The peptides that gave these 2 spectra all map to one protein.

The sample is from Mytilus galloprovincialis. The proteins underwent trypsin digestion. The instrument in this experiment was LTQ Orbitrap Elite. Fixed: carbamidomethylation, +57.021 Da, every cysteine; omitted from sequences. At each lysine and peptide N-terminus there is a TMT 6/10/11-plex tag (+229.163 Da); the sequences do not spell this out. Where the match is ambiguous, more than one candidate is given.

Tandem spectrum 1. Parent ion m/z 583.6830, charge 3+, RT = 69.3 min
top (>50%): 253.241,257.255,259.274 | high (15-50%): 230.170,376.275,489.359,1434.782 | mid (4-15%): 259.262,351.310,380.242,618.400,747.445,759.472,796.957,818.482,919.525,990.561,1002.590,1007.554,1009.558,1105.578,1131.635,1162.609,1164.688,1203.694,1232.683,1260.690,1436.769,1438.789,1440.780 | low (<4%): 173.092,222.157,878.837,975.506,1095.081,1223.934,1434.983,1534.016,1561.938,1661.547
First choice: KGDATAEEIK (very high)
Interpreted peaks: 230.17 is whole tag, 376.28 is y1, 380.24 is b3(2+), 489.36 is y2, 618.40 is y3, 747.45 is y4, 759.47 is b3, 818.48 is y5, 919.53 is y6, 990.56 is y7, 1002.59 is b6, 1105.58 is y8, 1131.64 is b7, 1162.61 is y9, 1232.68 is a8, 1260.69 is b8

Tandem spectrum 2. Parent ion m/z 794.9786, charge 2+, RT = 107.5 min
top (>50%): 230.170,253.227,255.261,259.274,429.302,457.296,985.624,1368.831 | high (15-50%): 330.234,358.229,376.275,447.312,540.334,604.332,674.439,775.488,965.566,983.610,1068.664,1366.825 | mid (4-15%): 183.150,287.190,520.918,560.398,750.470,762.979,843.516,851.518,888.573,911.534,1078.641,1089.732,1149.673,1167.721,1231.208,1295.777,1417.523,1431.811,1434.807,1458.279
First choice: GAVM[+15.9949]PITNIAK (very high)
Interpreted peaks: 230.17 is whole tag, 287.19 is b1, 330.23 is a2, 358.23 is b2, 376.28 is y1, 429.30 is a3, 447.31 is y2, 457.30 is b3, 540.33 is b4-CH4SO, 560.40 is y3, 604.33 is b4, 674.44 is y4, 750.47 is b6-CH4SO, 762.98 is precursor-CH4SO(2+), 775.49 is y5, 851.52 is b7-CH4SO, 888.57 is y6, 965.57 is b8-CH4SO, 985.62 is y7, 1068.66 is y8-CH4SO, 1078.64 is b9-CH4SO, 1167.72 is y9-CH4SO

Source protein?
60S ribosomal protein L13 (MGAL_10B004683, A0A8B6C827).

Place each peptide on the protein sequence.
KGDATAEEIK (136-145), GAVMPITNIAK (152-162).

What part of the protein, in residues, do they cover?
Out of 212 residues, 21; that is 10%.